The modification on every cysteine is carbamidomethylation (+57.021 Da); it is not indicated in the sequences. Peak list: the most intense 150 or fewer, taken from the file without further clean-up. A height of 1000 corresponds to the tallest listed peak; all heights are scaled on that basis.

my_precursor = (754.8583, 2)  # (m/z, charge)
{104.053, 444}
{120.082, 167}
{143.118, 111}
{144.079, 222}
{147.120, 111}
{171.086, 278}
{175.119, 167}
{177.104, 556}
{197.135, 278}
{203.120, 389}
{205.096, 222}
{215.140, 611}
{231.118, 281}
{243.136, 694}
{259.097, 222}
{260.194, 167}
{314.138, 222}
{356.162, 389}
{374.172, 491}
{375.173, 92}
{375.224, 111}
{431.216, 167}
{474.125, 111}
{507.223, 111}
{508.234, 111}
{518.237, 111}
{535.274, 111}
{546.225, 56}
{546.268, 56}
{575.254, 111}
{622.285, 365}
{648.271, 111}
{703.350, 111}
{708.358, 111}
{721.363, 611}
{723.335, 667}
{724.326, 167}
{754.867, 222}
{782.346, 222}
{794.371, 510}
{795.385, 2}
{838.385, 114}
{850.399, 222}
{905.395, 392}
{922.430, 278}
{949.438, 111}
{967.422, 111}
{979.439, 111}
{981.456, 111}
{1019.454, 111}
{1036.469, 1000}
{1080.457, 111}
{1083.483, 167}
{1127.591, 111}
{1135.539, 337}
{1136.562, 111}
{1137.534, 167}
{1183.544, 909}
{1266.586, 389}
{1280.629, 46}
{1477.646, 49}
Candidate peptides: {"EIMVNQATSCDLK": 0.99}
Elemental formula: C61H105N17O23S2 | Theoretical neutral mass: 1507.7011 Da | Mass error: +0.7 ppm | Intensity explained: 51% | Backbone bonds with an ion: 9 of 12 | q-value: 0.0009 | Protein match: Small ribosomal subunit protein eS1 (Q8GTE3) | Location: 170-182 | Observed mass: 1507.702 Da | Order not shown by the fragments: E1-I2, S9-C10, L12-K13
Explained peaks: imm M (104.053) | int MV-CO (203.120) | a2 (215.140) | int MV (231.118) | b2 (243.136) | y2 (260.194) | b3-H2O (356.162) | b3 (374.172) | b3 iso1 (375.173) | y3 (375.224) | y5 (622.285) | y6 (723.335) | y7 (794.371) | y8-NH3 (905.395) | y8 (922.430) | y9-NH3 (1019.454) | y9 (1036.469) | y10 (1135.539) | y11 (1266.586)

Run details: Organism: Cicer arietinum. Conditions of this sample: material: seed; extract: TiO2 phosphopeptide enrichment. Protease for the digest: trypsin. The measurements were made on TripleTOF 6600.